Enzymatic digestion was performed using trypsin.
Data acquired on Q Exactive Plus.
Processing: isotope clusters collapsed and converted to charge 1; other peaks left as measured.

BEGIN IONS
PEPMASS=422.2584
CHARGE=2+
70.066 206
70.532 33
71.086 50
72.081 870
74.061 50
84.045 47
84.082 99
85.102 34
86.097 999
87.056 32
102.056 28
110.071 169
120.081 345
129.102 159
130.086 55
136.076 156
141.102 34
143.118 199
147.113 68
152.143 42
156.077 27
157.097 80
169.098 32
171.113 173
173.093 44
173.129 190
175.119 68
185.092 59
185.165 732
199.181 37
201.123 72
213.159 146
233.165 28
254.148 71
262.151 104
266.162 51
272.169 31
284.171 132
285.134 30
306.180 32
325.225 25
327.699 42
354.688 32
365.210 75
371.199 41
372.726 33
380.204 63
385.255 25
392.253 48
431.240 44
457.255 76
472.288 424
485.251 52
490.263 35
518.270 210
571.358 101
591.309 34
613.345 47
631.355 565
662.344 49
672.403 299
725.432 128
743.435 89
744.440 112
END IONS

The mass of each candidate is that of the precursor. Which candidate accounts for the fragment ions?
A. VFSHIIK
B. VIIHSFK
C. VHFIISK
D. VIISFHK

Choice D, VIISFHK. Matches (b and y ions) = 3 for A, 6 for B, 3 for C and 8 for D.

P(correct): 99%
Annotation: 147.113 [y1], 284.171 [y2], 431.240 [y3], 518.270 [y4], 631.355 [y5], 744.440 [y6], 372.726 [y6^2+], 213.159 [b2], 129.102 [y1-H2O], 130.086 [y1-NH3], 266.162 [y2-H2O], 613.345 [y5-H2O], 185.165 [a2], 173.129 [int IS-CO], 201.123 [int IS], 285.134 [int FH], 485.251 [int ISFH], 72.081 [imm. V], 84.082 [imm. K-NH3], 86.097 [imm. L/I], 110.071 [imm. H], 120.081 [imm. F]